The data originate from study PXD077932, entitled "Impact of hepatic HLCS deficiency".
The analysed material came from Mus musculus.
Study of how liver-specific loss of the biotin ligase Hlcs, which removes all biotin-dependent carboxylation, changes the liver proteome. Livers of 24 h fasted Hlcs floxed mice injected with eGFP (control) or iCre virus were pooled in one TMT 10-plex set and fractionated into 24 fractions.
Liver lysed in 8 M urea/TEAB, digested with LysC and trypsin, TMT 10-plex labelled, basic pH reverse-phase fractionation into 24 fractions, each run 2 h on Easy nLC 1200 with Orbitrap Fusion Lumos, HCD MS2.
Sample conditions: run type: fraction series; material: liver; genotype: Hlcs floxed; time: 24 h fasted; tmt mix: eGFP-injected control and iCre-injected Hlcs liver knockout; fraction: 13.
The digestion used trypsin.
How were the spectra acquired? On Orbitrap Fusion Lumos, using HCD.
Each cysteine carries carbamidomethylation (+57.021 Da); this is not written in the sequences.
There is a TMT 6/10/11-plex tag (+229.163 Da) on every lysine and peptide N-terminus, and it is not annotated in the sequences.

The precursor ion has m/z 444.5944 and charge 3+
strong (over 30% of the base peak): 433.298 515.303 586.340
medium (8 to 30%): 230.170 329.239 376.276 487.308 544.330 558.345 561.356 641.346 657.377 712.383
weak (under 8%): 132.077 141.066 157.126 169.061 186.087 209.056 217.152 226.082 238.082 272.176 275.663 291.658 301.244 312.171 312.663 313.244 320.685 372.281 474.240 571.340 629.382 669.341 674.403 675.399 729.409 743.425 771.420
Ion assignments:
| m/z | ion |
|---|---|
| 376.276 | y1 +K |
| 433.298 | y2 +G |
| 217.152 | y2++ |
| 561.356 | y3 +Q |
| 675.399 | y4 +N |
| 329.239 | b1 +V |
| 515.303 | b3 +DA |
| 586.340 | b4 +A |
| 657.377 | b5 +A |
| 771.420 | b6 +N |
| 544.330 | y3-NH3 |
| 729.409 | y5-NH3 |
| 301.244 | a1 |
| 487.308 | a3 |
| 558.345 | a4 |
| 629.382 | a5 |
| 743.425 | a6 |
| 186.087 | int. AN |
| 230.170 | tag ion |
Leading candidate: VDAAANQGK - 99%
Molecular formula: C51[13C]8H100N14[15N]2O18 | Share of listed intensity explained: 83% | Bond coverage: 7 of 8 | Protein: Ribosome-binding protein 1 (Rrbp1, Q99PL5) | Protein positions: 793-801 | Protein's organism: Mus musculus | Order not shown by the fragments: D2-A3